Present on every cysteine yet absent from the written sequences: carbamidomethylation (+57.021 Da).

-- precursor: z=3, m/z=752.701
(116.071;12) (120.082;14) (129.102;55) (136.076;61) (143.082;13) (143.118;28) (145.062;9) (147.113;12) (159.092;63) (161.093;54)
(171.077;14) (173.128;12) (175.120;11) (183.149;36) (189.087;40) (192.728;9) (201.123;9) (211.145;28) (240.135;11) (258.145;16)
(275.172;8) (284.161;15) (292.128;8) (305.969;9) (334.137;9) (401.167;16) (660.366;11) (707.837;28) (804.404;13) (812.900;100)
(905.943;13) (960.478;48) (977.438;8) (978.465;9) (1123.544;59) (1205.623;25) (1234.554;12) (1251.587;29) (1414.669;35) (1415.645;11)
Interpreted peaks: 129.102 [y1-H2O]; 136.076 [imm Y]; 145.062 [GS internal]; 147.113 [y1]; 159.092 [imm W]; 161.093 [a2]; 171.077 [b2-H2O]; 173.128 [SL-CO internal]; 183.149 [PI-CO internal]; 189.087 [b2]; 201.123 [SL internal]; 211.145 [PI internal]; 258.145 [y2-NH3]; 275.172 [y2]; 284.161 [b3-H2O]; 292.128 [YQ internal]; 660.366 [y5]; 707.837 [y11²⁺]; 804.404 [y13-NH3²⁺]; 812.900 [y13²⁺]; 905.943 [y14²⁺]; 960.478 [y8]; 1123.544 [y9]; 1234.554 [y10-NH3]; 1251.587 [y10]; 1414.669 [y11]
Peptide call: TSLGSWPIYQYGNEEQKQK
Assignment confidence: very high, 99%
Share of listed intensity explained: 81%
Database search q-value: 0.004
Protein's organism: Clostridioides difficile
Precursor neutral mass: 2255.081 Da
Residues whose order the peaks leave open: T1-S2, L3-S5, P7-I8, G12-E14, E15-K17

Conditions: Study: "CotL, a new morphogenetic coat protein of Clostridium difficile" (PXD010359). The sample was sourced from Clostridioides difficile 630. Recorded for this sample: strain: 630; material: spores; extract: total spore proteins, urea 8 M. The protease here was trypsin. The peptide ions were fragmented by HCD; the mass spectrometer was Q Exactive HF.